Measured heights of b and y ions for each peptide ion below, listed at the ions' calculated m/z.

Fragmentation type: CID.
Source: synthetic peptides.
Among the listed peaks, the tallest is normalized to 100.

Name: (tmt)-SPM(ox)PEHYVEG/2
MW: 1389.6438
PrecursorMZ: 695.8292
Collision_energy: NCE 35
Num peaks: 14
317.202 3 b_1
462.726 45 b_6++
467.214 3 y_4
537.732 3 y_9++
544.258 80 b_7++
561.290 23 b_3
593.792 91 b_8++
604.273 7 y_5
658.343 100 b_4
787.386 14 b_5
830.368 8 y_7
924.445 12 b_6
1074.456 2 y_9
1087.508 2 b_7

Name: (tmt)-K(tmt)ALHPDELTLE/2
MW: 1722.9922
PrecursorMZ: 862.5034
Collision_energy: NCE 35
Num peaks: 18
475.276 2 y_4
503.334 3 b_5++
560.848 90 b_6++
587.428 18 b_1
604.319 7 y_5
625.369 82 b_7++
658.465 13 b_2
681.911 88 b_8++
732.435 45 b_9++
771.549 30 b_3
788.977 82 b_10++
816.399 38 y_7
908.608 100 b_4
953.457 10 y_8
1066.542 2 y_9
1120.688 13 b_6
1137.579 10 y_10
1362.815 2 b_8

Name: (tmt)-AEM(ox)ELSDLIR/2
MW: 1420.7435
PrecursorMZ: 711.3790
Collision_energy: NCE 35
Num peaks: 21
288.203 4 y_2
301.207 13 b_1
302.177 1 y_5++
358.719 4 y_6++
401.287 100 y_3
423.240 2 y_7++
430.250 25 b_2
516.314 6 y_4
561.279 4 y_9++
577.285 7 b_3
603.346 11 y_5
706.328 2 b_4
716.430 16 y_6
819.412 11 b_5
845.473 7 y_7
906.444 5 b_6
992.508 15 y_8
1021.471 77 b_7
1121.551 8 y_9
1134.555 12 b_8
1247.639 23 b_9

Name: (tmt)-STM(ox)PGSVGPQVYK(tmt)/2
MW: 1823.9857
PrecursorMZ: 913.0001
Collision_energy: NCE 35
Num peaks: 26
317.202 8 b_1
376.276 27 y_1
418.250 23 b_2
539.339 44 y_2
553.824 1 y_8++
565.285 43 b_3
630.861 13 y_10++
638.407 18 y_3
704.379 3 y_11++
719.360 5 b_5
754.903 2 y_12++
766.466 4 y_4
806.392 24 b_6
863.519 42 y_5
905.460 13 b_7
920.540 73 y_6
962.481 11 b_8
1019.609 20 y_7
1106.641 11 y_8
1163.662 5 y_9
1187.593 9 b_10
1260.715 100 y_10
1286.661 20 b_11
1407.750 6 y_11
1449.724 21 b_12
1508.798 5 y_12

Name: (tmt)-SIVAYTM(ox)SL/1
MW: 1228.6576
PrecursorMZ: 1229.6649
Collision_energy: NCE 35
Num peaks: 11
430.286 24 b_2
529.355 56 b_3
600.392 79 b_4
630.280 1 y_5
701.317 1 y_6
763.455 100 b_5
800.386 2 y_7
864.503 78 b_6
913.470 2 y_8
1011.538 35 b_7
1098.570 49 b_8

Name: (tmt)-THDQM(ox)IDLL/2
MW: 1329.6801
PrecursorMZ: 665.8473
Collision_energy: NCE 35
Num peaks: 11
356.185 2 b_4++
429.702 12 b_5++
468.277 1 b_2
486.245 11 b_6++
543.758 100 b_7++
583.304 4 b_3
600.300 55 b_8++
711.362 3 b_4
858.398 2 b_5
971.482 2 b_6
1086.509 1 b_7

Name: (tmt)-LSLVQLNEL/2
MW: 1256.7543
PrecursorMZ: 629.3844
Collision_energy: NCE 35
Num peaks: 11
261.145 6 y_2
343.254 6 b_1
375.187 22 y_3
488.271 22 y_4
543.370 17 b_3
616.330 50 y_5
642.439 100 b_4
715.398 6 y_6
770.497 94 b_5
883.581 94 b_6
997.624 39 b_7